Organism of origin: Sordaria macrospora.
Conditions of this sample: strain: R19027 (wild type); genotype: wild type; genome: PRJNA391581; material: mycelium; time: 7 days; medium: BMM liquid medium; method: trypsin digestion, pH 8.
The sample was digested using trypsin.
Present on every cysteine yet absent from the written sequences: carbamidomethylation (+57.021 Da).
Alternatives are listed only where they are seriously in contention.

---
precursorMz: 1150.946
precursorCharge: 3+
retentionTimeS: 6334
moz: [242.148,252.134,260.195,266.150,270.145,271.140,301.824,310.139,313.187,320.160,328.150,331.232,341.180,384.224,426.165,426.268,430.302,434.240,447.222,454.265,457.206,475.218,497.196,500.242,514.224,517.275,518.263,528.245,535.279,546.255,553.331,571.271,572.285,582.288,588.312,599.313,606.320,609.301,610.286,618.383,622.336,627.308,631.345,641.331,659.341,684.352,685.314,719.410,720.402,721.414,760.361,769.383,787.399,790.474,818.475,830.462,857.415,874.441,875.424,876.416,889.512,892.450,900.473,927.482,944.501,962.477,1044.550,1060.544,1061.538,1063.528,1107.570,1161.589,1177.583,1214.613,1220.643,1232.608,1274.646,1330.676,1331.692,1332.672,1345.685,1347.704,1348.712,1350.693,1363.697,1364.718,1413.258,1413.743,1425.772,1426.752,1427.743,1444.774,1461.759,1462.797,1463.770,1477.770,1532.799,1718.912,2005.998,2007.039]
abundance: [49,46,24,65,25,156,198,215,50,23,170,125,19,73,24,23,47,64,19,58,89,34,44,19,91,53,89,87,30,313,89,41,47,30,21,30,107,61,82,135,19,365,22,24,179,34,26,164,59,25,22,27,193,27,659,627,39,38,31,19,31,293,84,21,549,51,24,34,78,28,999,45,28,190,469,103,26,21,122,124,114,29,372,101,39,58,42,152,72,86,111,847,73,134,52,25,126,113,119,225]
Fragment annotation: 260.195 is y2 +IK, 331.232 is y3 +A, 430.302 is y4 +V, 618.383 is y6 +ST, 830.462 is y8 +PD, 944.501 is y9 +N, 1107.570 is y10 +Y, 1220.643 is y11 +L, 1348.712 is y12 +Q, 2007.039 is y18, 271.140 is b3 +AQA, 384.224 is b4 +L, 627.308 is b7 +N[Deamidated]GA, 892.450 is b10 +PPA, 1060.544 is b12 +PA, 1161.589 is b13 +T, 1232.608 is b14 +A, 1444.774 is b16 +LV, 927.482 is y9-17, 1331.692 is y12-17, 1044.550 is y19-18^2, 609.301 is b7-18, 610.286 is b7-17, 874.441 is b10-18, 875.424 is b10-17, 1214.613 is b14-18, 1426.752 is b16-18, 1427.743 is b16-17, 599.313 is a7, 242.148 is int IQ, 252.134 is int PAT-18, 266.150 is int APP, 270.145 is int PAT, 310.139 is int PET-18, 313.187 is int QAL, 320.160 is int TFA, 328.150 is int PET, 341.180 is int APAT, 426.268 is int AIQL, 434.240 is int PPAPA, 454.265 is int PATAL, 475.218 is int PETF, 546.255 is int PETFA, 553.331 is int PATALV, 571.271 is int PDSTVA, 659.341 is int PETFAI
Call: AQALN[Deamidated]GAPPAPATALVPETFAIQLYNPDSTVAIK
Reliability: 95%
Molecular formula: C157H248N38O49
Theoretical neutral mass: 3449.8082 Da
Protein match: Uncharacterized protein (SMACR_01889, A0A8S8ZYN0)
Location: 87-120
Residues whose order the peaks leave open: A1-A3, N5-A7, P8-A10, P11-A12, L15-V16, P17-I22, P27-D28, S29-T30, I33-K34